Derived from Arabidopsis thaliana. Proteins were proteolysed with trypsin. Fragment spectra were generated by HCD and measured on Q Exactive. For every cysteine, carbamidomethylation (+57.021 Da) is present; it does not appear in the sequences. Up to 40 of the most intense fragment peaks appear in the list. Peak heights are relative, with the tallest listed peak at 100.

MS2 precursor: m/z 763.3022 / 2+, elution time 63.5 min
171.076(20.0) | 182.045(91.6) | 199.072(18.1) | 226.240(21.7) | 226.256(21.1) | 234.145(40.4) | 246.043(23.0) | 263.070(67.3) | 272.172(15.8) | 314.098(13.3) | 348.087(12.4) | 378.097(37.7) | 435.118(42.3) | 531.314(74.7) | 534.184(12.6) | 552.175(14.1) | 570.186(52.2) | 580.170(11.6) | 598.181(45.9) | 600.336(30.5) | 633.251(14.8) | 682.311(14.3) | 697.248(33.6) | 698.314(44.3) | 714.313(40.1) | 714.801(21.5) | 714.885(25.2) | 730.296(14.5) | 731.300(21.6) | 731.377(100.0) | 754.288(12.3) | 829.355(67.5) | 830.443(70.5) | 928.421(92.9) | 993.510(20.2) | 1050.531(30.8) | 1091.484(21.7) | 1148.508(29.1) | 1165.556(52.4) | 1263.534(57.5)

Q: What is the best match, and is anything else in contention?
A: {"DM[Oxidation]DGYVMS[Phospho]PSLSK": "near certain"}

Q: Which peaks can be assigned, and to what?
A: 199.07 [b2-CH4SO], 234.15 [y2], 263.07 [b2], 314.10 [b3-CH4SO], 378.10 [b3], 435.12 [b4], 531.31 [y5], 534.18 [b5-CH4SO], 570.19 [a5], 580.17 [b5-H2O], 598.18 [b5], 600.34 [y6-H3PO4], 633.25 [b6-CH4SO], 697.25 [b6], 698.31 [y6], 714.31 [parent-H3PO4++], 731.30 [parent-CH4SO++], 731.38 [y7-H3PO4], 829.36 [y7], 830.44 [y8-H3PO4], 928.42 [y8], 993.51 [y9-H3PO4], 1050.53 [y10-H3PO4], 1091.48 [y9], 1148.51 [y10], 1165.56 [y11-H3PO4], 1263.53 [y11]

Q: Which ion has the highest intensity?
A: m/z 731.377 = y7-H3PO4; the last 7 residues (MSPSLSK), charge 1+ after loss of phosphoric acid.

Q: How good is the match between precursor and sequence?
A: The m/z should be 763.3012 in theory, so the error is +1.4 ppm.

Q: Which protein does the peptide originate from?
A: Calmodulin-binding transcription activator 3 (CAMTA3, Q8GSA7), residues 447 to 459; it is shared, with other genes numbering 4.

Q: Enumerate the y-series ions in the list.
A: y2, y5, y6, y7, y8, y9, y10 and y11.